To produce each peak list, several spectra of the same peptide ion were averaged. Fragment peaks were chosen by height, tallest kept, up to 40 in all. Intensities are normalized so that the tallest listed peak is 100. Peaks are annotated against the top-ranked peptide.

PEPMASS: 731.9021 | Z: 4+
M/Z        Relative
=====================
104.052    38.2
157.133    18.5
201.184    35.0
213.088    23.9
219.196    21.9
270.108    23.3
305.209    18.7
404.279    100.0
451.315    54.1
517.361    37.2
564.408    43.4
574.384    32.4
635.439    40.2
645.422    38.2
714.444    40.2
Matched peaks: y1 +K[+304.2054] (451.32); y2 +L (564.41); y3 +A (635.44); b1 +[+304.2054]-V (404.28); b2 +I (517.36); b3 +G (574.38); b4 +A (645.42); b5-H2O (714.44); int. PD (213.09); int. GPD (270.11); immonium M (104.05); intact tag (305.21)
Top candidate: [+304.2054]-VIGASMC[+57.0215]GPDAAEIMQGIAIALK[+304.2054]
ID confidence: 90%
Modified residues: an iTRAQ 8-plex tag on the N-terminus, carbamidomethylation on C7 and an iTRAQ 8-plex tag on K23 | Calculated monoisotopic mass: 2923.5795 Da | Matched intensity: 87% | Protein: Glutathione reductase, cytosolic (At3g24170, P48641) | Location: 435-457 | Species: Arabidopsis thaliana | Stretches of unproven order: S5-I20

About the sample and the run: Sample from Arabidopsis thaliana. Fragmentation was done with HCD.